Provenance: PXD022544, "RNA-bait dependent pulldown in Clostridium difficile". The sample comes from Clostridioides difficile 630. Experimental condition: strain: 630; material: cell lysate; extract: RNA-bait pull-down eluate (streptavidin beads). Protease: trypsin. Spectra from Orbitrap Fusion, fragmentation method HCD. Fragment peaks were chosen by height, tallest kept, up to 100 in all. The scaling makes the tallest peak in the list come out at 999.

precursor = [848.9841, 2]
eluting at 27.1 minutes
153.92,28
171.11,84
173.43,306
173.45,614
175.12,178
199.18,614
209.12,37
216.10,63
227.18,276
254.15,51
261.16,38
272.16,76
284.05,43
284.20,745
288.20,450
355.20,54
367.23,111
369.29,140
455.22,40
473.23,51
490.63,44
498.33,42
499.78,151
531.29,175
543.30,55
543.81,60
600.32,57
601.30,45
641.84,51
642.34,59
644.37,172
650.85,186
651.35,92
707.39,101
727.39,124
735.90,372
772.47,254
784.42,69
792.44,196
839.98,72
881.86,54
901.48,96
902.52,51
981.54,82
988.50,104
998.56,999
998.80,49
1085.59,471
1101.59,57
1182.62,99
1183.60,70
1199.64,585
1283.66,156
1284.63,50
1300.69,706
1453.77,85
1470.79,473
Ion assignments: y1 = 175.12, y2 = 288.20, y4 = 531.29, y5 = 644.37, y6 = 772.47, y8 = 998.56, y8^2 = 499.78, y9 = 1085.59, y9^2 = 543.30, y10 = 1199.64, y10^2 = 600.32, y11 = 1300.69, y11^2 = 650.85, y12^2 = 707.39, y13 = 1470.79, y13^2 = 735.90, y14^2 = 792.44, b2 = 227.18, b3 = 284.20, b5 = 498.33, y8-NH3 = 981.54, y10-NH3 = 1182.62, y11-NH3 = 1283.66, y11-H2O^2 = 641.84, y11-NH3^2 = 642.34, y13-NH3 = 1453.77, y13-NH3^2 = 727.39, a2 = 199.18, precursor-H2O^2 = 839.98, internal IG = 171.11, internal TN = 216.10, internal GLT-H2O = 254.15, internal GLT = 272.16, internal PEK = 355.20, y9^2 M+1 = 543.81
Top candidate: IIGLTNSPEKLNEIR [99%]
PTMs: none | Calculated mass: 1695.9519 Da | Precursor mass error: +1.0 ppm | Intensity explained: 79%